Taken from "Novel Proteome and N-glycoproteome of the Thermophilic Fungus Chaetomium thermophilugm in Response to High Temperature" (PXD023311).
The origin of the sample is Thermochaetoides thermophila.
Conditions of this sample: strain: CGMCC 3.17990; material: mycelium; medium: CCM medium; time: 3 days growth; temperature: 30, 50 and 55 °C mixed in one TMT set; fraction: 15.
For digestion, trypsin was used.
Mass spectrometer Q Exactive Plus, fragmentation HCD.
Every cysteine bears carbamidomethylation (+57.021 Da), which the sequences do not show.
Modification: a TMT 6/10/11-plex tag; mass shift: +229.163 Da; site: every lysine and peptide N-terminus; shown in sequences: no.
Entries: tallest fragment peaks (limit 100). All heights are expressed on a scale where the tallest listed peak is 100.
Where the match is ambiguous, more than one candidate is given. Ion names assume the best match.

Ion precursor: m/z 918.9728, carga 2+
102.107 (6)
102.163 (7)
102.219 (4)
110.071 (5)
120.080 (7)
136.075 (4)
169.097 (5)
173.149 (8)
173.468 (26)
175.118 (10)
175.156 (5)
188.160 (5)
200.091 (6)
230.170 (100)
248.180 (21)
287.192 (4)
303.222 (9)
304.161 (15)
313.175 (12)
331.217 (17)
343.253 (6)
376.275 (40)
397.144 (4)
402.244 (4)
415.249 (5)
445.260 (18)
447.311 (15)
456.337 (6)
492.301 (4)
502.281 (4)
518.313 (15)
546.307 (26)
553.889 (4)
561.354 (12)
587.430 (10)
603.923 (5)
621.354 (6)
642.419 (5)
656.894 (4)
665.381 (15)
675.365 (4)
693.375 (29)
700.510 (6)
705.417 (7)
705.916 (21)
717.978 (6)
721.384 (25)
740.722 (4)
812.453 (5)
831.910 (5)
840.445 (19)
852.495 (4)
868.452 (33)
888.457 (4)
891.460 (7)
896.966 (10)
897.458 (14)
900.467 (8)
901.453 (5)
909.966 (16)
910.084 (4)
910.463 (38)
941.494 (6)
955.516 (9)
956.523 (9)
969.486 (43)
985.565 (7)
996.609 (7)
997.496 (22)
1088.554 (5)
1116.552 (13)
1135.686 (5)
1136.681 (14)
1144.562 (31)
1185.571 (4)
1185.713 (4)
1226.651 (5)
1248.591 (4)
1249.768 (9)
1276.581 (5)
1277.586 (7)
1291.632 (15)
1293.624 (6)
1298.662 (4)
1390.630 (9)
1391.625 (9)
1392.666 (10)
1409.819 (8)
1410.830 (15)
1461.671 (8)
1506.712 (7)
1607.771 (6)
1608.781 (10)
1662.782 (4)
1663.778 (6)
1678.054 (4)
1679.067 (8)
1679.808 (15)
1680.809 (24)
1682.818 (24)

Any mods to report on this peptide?
Modifications to report: none.

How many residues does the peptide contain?
Number of residues: 11.

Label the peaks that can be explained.
| m/z | ion |
|---|---|
| 376.275 | y1 +K |
| 447.311 | y2 +A |
| 561.354 | y3 +N |
| 721.384 | y4 +C |
| 868.452 | y5 +F |
| 997.496 | y6 +E |
| 1144.562 | y7 +F |
| 1291.632 | y8 +F |
| 1506.712 | y10 +NT |
| 331.217 | b1 +T |
| 445.260 | b2 +N |
| 546.307 | b3 +T |
| 693.375 | b4 +F |
| 840.445 | b5 +F |
| 969.486 | b6 +E |
| 1116.552 | b7 +F |
| 1276.581 | b8 +C |
| 1390.630 | b9 +N |
| 1461.671 | b10 +A |
| 675.365 | b4-18 |
| 303.222 | a1 |
| 518.313 | a3 |
| 665.381 | a4 |
| 812.453 | a5 |
| 941.494 | a6 |
| 1088.554 | a7 |
| 1248.591 | a8 |
| 909.966 | parent-18(2+) |
| 910.463 | parent-17(2+) |
| 120.080 | imm. F |
| 230.170 | cleaved tag |
| 1277.586 | b8 M+1 |
| 1391.625 | b9 M+1 |

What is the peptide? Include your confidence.
TNTFFEFCNAK
P(correct): 99%

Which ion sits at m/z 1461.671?
The peak at m/z 1461.671 is the ion b10, which here means the first 10 residues (TNTFFEFCNA), charge 1+.

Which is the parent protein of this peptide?
ATP-dependent RNA helicase (CTHT_0000650, G0RYU9, Chaetomium thermophilum), residues 397 to 407.

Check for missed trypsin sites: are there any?
None were missed.